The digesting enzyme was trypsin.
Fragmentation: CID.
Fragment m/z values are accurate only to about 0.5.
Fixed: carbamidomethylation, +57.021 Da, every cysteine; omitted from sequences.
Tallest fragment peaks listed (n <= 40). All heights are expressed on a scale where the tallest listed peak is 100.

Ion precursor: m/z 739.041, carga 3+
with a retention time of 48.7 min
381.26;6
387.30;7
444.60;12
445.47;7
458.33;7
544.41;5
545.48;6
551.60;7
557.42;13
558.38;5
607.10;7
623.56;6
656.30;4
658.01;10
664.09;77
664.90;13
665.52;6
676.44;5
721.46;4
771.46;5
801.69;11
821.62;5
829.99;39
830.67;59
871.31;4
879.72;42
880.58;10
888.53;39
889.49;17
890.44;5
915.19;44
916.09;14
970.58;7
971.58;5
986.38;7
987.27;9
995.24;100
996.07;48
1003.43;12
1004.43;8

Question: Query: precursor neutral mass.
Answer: A neutral mass of 2214.101 Da follows from (m/z − 1.00728) × 3.

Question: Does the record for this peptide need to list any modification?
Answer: Nope.

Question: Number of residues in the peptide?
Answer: A total of 20 residues.

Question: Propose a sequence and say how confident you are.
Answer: LICAVGDKINQDPDMGDLLK, probability 99%

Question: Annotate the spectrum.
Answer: y18++ at 995.24 | y18+++ or b12++ at 664.09 | y17++ at 915.19 | y16++ at 879.72 | y8+ at 888.53 | y15++ at 829.99 | y8+ M+1 at 889.49 | b5+ at 557.42 | y9+ at 1003.43 | y14++ at 801.69 | y18-H2O+++ or y18-NH3+++ at 658.01 | y9+ M+1 at 1004.43 | b3+ at 387.30 | b11++ at 607.10 | b9+ at 970.58 | b4+ at 458.33 | y5+ at 545.48 | y11++ at 623.56 | y6+ at 676.44 | b5+ M+1 at 558.38 | b9+ M+1 at 971.58